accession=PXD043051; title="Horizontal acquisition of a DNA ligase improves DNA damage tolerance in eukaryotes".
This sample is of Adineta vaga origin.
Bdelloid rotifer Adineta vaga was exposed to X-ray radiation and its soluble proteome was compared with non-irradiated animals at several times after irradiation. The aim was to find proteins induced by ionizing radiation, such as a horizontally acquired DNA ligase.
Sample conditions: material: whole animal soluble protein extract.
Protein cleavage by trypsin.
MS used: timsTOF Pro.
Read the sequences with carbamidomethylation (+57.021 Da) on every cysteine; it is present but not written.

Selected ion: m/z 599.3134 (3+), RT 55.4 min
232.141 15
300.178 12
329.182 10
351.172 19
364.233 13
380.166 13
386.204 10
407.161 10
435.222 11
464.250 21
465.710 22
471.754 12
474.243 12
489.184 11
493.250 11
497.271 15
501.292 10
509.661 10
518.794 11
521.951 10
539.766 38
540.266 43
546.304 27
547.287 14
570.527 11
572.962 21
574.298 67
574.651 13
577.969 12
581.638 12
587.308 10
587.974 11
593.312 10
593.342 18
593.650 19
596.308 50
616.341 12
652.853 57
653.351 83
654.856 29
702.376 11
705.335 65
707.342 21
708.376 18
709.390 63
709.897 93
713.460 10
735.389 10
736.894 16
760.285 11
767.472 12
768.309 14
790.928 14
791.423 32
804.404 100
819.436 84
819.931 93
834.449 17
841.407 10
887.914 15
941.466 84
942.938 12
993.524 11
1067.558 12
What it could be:
1. GTGYILLHHVMGGLDGR | confident
Molecular formula: C79H126N24O22S | Monoisotopic mass: 1794.9199 Da | Precursor error: -0.9 ppm | Bonds covered: 11 of 16 | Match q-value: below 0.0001 | Residues the ladder does not order: G1-T2, G12-D15, G16-R17
Fragment assignments:
y2 232.141
internal LLH 364.233
internal TGYI 435.222
b5-H2O 474.243
internal LLHH 501.292
y10(2+) 539.766
y10(2+) iso1 540.266
b10(2+) 546.304
y6 574.298
p-H2O(3+) 593.312
p-H2O(3+) iso1 593.650
y11(2+) 596.308
y12(2+) 652.853
y12(2+) iso1 653.351
y7 705.335
y13(2+) 709.390
y13(2+) iso1 709.897
y14(2+) 790.928
y8 804.404
y15(2+) 819.436
y15(2+) iso1 819.931
y9 941.466